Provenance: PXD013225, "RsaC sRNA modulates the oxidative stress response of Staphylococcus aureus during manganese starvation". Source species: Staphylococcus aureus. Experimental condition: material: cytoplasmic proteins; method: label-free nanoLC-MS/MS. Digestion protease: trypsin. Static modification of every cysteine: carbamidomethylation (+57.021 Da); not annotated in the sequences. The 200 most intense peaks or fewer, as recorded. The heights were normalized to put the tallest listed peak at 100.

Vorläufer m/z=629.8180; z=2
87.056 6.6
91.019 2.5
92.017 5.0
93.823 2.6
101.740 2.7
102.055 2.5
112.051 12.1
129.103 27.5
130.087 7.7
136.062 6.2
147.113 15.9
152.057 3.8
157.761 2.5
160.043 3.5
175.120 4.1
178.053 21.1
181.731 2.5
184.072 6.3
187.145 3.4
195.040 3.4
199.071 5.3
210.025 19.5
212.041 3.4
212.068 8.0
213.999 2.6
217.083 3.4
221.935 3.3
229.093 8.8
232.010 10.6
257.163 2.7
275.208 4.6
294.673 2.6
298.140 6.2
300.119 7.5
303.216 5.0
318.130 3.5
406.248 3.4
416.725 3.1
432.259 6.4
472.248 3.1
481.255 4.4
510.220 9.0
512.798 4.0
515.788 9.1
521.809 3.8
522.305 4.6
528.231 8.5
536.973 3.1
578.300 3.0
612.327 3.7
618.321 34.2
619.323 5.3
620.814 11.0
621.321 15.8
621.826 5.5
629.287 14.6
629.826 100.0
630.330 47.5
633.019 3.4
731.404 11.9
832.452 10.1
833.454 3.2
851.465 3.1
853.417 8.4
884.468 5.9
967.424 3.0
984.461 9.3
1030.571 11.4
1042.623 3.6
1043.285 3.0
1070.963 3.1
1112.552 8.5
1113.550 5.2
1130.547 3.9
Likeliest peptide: [Gln->pyro-Glu]-QVSETLGEERK
Certainty: high
Modified residues: cyclisation to pyroglutamate on the N-terminus; Chemical formula: C52H87N15O21; Error: +1.1 ppm; Intensity explained: 32%; Backbone bonds with an ion: 7 of 10; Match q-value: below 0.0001; Protein's organism: Staphylococcus aureus; Measured neutral mass: 1257.621 Da; Residues the ladder does not order: Q1-S3, G7-E8
Interpreted peaks: 102.055 [immonium E], 129.103 [y1-H2O], 130.087 [y1-NH3], 147.113 [y1], 298.140 [b3], 300.119 [internal SET-H2O], 303.216 [y2], 318.130 [internal SET], 416.725 [y7 2+], 432.259 [y3], 472.248 [y8-H2O 2+], 481.255 [y8 2+], 510.220 [b5-H2O], 528.231 [b5], 618.321 [y5], 619.323 [y5 iso1], 620.814 [prec-H2O 2+], 621.321 [prec-H2O 2+ iso1], 621.826 [prec-H2O 2+ iso2], 731.404 [y6], 832.452 [y7], 833.454 [y7 iso1]